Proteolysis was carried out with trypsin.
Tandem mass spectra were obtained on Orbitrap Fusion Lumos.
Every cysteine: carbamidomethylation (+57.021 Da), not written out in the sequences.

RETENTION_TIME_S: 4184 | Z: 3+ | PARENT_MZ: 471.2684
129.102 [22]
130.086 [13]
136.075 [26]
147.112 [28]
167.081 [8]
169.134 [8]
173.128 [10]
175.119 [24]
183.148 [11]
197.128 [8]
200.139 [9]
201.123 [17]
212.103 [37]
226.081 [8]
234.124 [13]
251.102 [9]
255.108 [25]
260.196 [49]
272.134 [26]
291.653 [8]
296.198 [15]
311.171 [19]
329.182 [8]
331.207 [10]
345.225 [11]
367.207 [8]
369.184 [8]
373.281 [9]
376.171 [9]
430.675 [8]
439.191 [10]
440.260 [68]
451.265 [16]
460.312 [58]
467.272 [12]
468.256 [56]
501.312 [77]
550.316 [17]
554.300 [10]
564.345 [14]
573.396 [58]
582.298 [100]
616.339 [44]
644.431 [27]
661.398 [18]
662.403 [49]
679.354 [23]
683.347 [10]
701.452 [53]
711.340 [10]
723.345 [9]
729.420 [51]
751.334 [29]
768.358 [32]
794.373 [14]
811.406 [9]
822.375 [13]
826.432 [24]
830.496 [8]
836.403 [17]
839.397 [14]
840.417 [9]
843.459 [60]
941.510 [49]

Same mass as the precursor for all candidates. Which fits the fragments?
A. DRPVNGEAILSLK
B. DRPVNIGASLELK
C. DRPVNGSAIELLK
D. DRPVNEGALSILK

Result: D, DRPVNEGALSILK. Ion types: b and y; matched: 13 for A, 8 for B, 9 for C and 16 for D.

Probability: 99%
Peaks accounted for: 147.112 [y1], 260.196 [y2], 373.281 [y3], 460.312 [y4], 573.396 [y5], 644.431 [y6], 701.452 [y7], 830.496 [y8], 272.134 [b2], 369.184 [b3], 468.256 [b4], 582.298 [b5], 291.653 [b5^2], 711.340 [b6], 768.358 [b7], 839.397 [b8], 129.102 [y1-18], 130.086 [y1-17], 255.108 [b2-17], 751.334 [b7-17], 376.171 [b7-17^2], 822.375 [b8-17], 440.260 [a4], 554.300 [a5], 683.347 [a6], 811.406 [a8], 169.134 [internal PV-28], 173.128 [internal LS-28], 197.128 [internal PV], 201.123 [internal LS], 311.171 [internal PVN], 329.182 [internal GALS], 467.272 [internal RPVN]